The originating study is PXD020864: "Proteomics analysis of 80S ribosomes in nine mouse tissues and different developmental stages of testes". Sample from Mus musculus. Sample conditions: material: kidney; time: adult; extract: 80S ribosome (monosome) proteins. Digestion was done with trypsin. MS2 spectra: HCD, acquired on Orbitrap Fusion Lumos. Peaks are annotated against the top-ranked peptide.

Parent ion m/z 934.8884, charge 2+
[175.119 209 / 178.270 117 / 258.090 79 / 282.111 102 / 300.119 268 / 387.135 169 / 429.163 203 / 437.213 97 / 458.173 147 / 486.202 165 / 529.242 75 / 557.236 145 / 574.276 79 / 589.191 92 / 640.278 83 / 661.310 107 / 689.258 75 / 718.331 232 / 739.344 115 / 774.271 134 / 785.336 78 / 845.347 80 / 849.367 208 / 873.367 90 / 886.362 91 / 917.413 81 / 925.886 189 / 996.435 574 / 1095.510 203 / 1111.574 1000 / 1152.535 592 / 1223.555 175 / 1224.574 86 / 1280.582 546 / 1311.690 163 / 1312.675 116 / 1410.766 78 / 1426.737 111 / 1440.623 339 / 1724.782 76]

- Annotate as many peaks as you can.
  175.119 = y1 +R | 437.213 = y3 +FD | 574.276 = y4 +H | 661.310 = y5 +S | 718.331 = y6 +G | 849.367 = y7 +M | 996.435 = y8 +F | 1095.510 = y9 +V | 1152.535 = y10 +G | 1223.555 = y11 +A | 1280.582 = y12 +G | 1440.623 = y13 +C(cam) | 785.336 = y14(2+) +E | 886.362 = y16(2+) +SD | 300.119 = b3 +PSD | 429.163 = b4 +E | 589.191 = b5 +C(cam) | 774.271 = b8 +GAG | 282.111 = b3-H2O | 925.886 = parent-H2O(2+)

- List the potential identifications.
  {"PSDEC(cam)GAGVFMGSHFDR": 0.99}

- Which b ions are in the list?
  b3, b4, b5 and b8.